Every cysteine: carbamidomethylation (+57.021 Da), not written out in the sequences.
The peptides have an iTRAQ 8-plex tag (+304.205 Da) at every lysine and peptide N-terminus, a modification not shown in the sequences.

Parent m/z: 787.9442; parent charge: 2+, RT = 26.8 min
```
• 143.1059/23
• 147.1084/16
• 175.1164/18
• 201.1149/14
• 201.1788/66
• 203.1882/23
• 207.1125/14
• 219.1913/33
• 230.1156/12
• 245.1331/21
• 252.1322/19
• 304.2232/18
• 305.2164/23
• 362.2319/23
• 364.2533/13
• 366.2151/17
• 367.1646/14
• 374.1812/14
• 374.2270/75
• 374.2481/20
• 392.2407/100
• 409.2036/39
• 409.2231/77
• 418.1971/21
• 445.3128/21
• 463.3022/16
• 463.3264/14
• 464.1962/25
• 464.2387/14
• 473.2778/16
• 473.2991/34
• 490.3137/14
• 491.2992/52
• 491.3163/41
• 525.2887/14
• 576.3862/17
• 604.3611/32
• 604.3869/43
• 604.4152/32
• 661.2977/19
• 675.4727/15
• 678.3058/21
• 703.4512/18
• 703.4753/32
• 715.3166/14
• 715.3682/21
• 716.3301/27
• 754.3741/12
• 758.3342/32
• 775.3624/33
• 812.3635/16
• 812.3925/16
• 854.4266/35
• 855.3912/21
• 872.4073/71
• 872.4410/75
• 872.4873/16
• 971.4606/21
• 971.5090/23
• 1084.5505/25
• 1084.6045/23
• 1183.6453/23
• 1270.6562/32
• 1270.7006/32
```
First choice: SVLVPPGPDSFR
Confidence in the match: confident
Modifications: only the fixed ones
Chemical formula: C65[13C]7H115N18[15N]O20
Monoisotopic mass: 1573.8771 Da
Error: -2.1 ppm
Matched intensity: 37%
Bonds covered: 7 of 11
Precursor neutral mass: 1573.874 Da
Assigned peaks:
175.1164  y1
364.2533  a1
367.1646  internal PGPD
392.2407  b1
409.2231  y3
463.3264  a2
473.2991  b2-H2O
491.3163  b2
604.3869  b3
661.2977  y6-NH3
675.4727  a4
703.4753  b4
758.3342  y7-NH3
775.3624  y7
854.4266  y8-H2O
855.3912  y8-NH3
872.4410  y8
971.5090  y9
1183.6453  y11

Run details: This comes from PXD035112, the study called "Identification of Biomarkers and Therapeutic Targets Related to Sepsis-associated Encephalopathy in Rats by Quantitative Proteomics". This sample is of Rattus norvegicus origin. Whole brains (3 pooled per tube) lysed in SDS buffer, reduced, alkylated, trypsin digested, iTRAQ 8-plex labelled, high-pH reversed-phase fractionated into 12 fractions, nano-LC C18 with data-dependent acquisition on a TripleTOF 5600. The sample: strain: Sprague-Dawley; material: whole brain tissue; time: 24 h after surgery; mixed groups: cecal ligation and puncture sepsis and sham surgery. The protease here was trypsin. The instrument was TripleTOF 5600.